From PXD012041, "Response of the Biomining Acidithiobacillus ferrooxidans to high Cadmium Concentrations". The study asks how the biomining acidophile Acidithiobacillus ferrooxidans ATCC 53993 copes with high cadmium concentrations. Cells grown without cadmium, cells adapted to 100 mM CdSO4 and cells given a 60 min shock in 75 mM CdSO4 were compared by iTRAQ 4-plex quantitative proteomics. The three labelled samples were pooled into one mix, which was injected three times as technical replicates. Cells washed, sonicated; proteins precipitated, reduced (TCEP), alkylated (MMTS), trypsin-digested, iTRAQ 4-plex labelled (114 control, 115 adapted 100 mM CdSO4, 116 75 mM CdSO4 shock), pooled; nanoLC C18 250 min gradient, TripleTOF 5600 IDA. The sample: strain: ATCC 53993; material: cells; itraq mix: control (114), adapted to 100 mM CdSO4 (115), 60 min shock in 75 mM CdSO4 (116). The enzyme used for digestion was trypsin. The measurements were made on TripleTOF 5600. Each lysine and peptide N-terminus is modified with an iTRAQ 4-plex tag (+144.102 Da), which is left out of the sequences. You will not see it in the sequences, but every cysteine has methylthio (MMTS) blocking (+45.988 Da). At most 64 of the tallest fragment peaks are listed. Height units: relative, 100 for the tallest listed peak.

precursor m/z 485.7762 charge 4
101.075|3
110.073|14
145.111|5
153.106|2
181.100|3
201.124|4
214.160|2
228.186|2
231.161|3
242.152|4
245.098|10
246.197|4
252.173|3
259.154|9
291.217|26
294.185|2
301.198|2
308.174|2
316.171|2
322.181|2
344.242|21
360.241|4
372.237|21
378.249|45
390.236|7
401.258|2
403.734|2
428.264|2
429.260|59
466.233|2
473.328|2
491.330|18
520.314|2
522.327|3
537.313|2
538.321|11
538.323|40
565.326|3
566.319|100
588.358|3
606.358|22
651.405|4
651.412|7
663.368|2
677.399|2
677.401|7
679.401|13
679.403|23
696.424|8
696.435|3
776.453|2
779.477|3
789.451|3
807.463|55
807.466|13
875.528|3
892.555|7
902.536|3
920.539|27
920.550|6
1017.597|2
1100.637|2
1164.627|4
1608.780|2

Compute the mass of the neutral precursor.
M = (m/z − 1.00728) × 4 = 1939.076 Da.

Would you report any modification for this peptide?
Yes, as follows: oxidation on M10.

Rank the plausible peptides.
1. GGIGHIQLPM[Oxidation]VADLSK (confidence 0.99)

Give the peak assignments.
110.073 immonium H; 145.111 whole tag; 201.124 int(LS); 231.161 a2; 242.152 int(IQ); 245.098 int(PM[Oxidation]); 259.154 b2; 291.217 y1; 308.174 int(IGH); 344.242 a3; 360.241 y2-H2O; 372.237 b3; 378.249 y2; 429.260 b4; 473.328 y3-H2O; 491.330 y3; 538.323 a5; 566.319 b5; 588.358 y4-H2O; 606.358 y4; 651.405 a6; 677.399 y5; 679.401 b6; 776.453 y6; 789.451 b7-H2O; 807.463 b7; 892.555 a8; 902.536 b8-H2O; 920.539 b8; 1017.597 b9; 1100.637 b10-CH4SO; 1164.627 b10

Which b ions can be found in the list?
b2, b3, b4, b5, b6, b7, b8, b9 and b10.

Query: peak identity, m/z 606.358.
m/z 606.358: y4, the last 4 residues (DLSK), charge 1+.